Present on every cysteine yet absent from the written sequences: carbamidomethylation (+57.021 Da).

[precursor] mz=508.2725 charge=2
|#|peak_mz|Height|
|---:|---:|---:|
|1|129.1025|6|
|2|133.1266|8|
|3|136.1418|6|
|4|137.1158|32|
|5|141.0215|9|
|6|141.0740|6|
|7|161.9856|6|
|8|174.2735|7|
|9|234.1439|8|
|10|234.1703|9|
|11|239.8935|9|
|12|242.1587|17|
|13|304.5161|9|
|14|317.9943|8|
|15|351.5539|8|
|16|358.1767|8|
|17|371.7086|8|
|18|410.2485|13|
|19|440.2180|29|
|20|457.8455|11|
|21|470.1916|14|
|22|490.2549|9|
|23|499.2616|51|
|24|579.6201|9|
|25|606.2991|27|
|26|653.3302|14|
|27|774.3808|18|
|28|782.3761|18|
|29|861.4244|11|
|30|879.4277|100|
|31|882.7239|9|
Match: K(+8.01)PEENPASK(+8.01)
How sure: 99%
Modifications: a heavy SILAC label on K1 and a heavy SILAC label on K9
Calculated mass: 1014.5317 Da
Explained intensity: 68%
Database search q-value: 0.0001
Protein: Eukaryotic translation initiation factor 4B (EIF4B, P23588)
Taxon: Homo sapiens
Fragment ions:
y8: 879.4277
precursor-H2O++: 499.2616
y1-H2O: 137.1158
y8++: 440.2180
b5: 606.2991
y7: 782.3761
b7: 774.3808
y2: 242.1587
y6: 653.3302
y4: 410.2485
b8: 861.4244
b2: 234.1703

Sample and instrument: Organism(s): Homo sapiens. Sample conditions: strain: HEK293T; material: cells; extract: FLAG pull-down of PP7-tagged RNA. The protein sample was treated with trypsin for digestion. Instrument: Orbitrap Fusion, HCD.